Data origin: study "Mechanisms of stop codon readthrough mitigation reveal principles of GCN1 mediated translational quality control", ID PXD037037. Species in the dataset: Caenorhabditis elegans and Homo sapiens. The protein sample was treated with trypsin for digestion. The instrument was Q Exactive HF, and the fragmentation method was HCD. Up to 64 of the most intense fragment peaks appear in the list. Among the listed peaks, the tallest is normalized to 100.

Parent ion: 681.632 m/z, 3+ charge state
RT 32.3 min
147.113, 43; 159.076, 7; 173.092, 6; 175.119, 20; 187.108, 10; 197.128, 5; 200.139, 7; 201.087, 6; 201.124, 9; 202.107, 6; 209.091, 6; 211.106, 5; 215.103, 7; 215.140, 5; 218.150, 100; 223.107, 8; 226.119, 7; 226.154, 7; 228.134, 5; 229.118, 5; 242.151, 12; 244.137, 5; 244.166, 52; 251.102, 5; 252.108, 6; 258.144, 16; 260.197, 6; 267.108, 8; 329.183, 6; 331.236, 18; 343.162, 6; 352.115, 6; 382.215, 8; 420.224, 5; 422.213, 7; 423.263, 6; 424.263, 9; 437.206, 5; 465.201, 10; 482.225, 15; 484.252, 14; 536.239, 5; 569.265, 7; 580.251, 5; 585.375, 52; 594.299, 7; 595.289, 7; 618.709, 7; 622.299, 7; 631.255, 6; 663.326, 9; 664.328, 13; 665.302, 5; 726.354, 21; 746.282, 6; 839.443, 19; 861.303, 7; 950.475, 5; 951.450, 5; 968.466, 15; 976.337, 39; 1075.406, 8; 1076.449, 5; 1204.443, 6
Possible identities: {"KDEEEDDDVELNQHEAK": 0.99}
Modifications: none
Calculated mass: 2041.8712 Da
Cleavages seen: 10 of 16
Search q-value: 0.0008
From protein: Protein FRA10AC1 homolog (C08H9.16, B5BM26)
Organism: Caenorhabditis elegans
Observed mass: 2041.874 Da
Ion assignments: y2 (218.150), y1 (147.113), b8 (976.337), y6 (726.354), y7 (839.443), y8 (968.466), y4 (484.252), internal DV-CO (187.108), y2-NH3 (201.124), b9 (1075.406), internal HE (267.108), y2-H2O (200.139), y5-H2O (594.299), internal DV (215.103), b7 (861.303), b2-H2O (226.119), y5-NH3 (595.289), y3-H2O (329.183), b5 (631.255), internal EA (201.087), b6 (746.282), b10 (1204.443), internal EA-CO (173.092), y8-NH3 (951.450), y7^2 (420.224), y8-H2O (950.475), internal VE-H2O (211.106), internal VE (229.118), internal LN (228.134)